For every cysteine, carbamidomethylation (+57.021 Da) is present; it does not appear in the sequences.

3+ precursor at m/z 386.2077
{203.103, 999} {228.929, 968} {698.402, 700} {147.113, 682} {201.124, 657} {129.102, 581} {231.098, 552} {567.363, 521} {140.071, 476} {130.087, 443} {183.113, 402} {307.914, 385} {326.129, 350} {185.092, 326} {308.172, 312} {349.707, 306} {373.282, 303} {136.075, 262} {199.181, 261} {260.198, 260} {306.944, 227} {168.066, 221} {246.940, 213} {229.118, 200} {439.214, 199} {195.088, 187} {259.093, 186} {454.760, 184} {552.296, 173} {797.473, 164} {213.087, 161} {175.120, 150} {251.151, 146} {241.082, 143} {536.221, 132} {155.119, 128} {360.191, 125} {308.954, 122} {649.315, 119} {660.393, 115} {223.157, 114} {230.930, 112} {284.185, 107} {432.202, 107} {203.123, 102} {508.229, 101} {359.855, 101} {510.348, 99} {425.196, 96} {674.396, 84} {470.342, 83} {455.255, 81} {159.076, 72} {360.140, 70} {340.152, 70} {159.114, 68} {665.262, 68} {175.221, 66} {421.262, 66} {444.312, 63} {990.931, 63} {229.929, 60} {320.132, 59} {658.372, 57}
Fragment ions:
y1 +K: 147.113
y2 +L: 260.198
y3 +I: 373.282
y5 +GH: 567.363
y5++: 284.185
y6 +M: 698.402
y6++: 349.707
y7 +V: 797.473
b2 +TE: 231.098
b3 +E: 360.140
y1-H2O: 129.102
y1-NH3: 130.087
y8-H2O++: 454.760
b2-H2O: 213.087
a2: 203.103
internal GHI: 308.172
internal MGH: 326.129
internal VMGH: 425.196
internal MGHI: 439.214
Peptide: TEEVMGHILK
Conf.: very high
Elemental formula: C50H85N13O16S; Backbone bonds with an ion: 7 of 9; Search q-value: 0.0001; Observed mass: 1155.601 Da

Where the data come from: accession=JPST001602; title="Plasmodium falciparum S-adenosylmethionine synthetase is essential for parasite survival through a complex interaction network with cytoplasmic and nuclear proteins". Sample conditions: organism: Plasmodium falciparum; strain: NF54; extract: streptavidin pull-down of biotinylated proteins; method: nanoLC-MS/MS Orbitrap Exploris 480 DDA positive mode. The peptides come from proteins digested with trypsin. Peptides were fragmented with HCD.